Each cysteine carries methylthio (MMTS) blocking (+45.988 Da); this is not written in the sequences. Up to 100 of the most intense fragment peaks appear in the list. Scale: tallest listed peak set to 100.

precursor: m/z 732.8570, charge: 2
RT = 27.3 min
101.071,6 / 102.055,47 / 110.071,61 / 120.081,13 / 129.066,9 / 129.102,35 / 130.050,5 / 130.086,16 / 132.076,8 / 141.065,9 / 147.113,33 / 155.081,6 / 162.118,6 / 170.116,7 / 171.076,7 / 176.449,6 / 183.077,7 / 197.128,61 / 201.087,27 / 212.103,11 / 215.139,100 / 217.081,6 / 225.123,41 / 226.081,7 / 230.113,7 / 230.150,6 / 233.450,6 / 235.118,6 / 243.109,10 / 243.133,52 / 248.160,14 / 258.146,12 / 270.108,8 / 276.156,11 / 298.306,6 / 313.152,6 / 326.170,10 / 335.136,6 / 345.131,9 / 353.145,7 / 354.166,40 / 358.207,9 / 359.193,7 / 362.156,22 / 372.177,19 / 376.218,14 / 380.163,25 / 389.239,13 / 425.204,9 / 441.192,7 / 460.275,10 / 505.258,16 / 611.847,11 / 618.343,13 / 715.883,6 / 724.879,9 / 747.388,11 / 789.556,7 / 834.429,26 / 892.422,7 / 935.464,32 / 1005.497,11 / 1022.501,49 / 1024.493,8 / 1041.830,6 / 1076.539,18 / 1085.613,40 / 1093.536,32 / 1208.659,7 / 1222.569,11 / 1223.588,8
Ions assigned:
mz,ion
101.07,immonium Q
102.06,a1
129.10,y1-H2O
130.09,y1-NH3
147.11,y1
183.08,EA-H2O internal
201.09,EA internal
212.10,QT-H2O internal
215.14,a2
217.08,SE internal
225.12,b2-H2O
230.11,QT internal
230.15,y2-H2O
243.13,b2
248.16,y2
354.17,b3-H2O
358.21,y3-H2O
359.19,y3-NH3
372.18,b3
376.22,y3
425.20,b4-H2O
505.26,y4
618.34,y5
747.39,y6
834.43,y7
935.46,y8
1022.50,y9
1093.54,y10
1222.57,y11
Peptide candidates:
1) ELEASTSELEQTK 99%
Modified residues: none
Elemental formula: C60H101N15O27
Theoretical neutral mass: 1463.6991 Da
Precursor mass error: +0.2 ppm
Explained intensity: 57%
Backbone bonds with an ion: 11 of 12
From protein: Proline dehydrogenase (LOC103516289, A0A3Q0J7U8)
Organism: Diaphorina citri
Observed mass: 1463.699 Da
Order not fixed by the main ion series: E1-L2
Another precursor seems to contribute: NQHPNTSLLAIEK, 2+, precursor 732.89. Ions: b2 243.11, y2 276.16, y3 389.24, y4 460.28, b8 892.42, b10 1076.54, y10 1085.61

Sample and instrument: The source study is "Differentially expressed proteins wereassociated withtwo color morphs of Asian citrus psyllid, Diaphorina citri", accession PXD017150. Sample: Diaphorina citri. Proteins were proteolysed with trypsin. Mass spectrometer used: Q Exactive.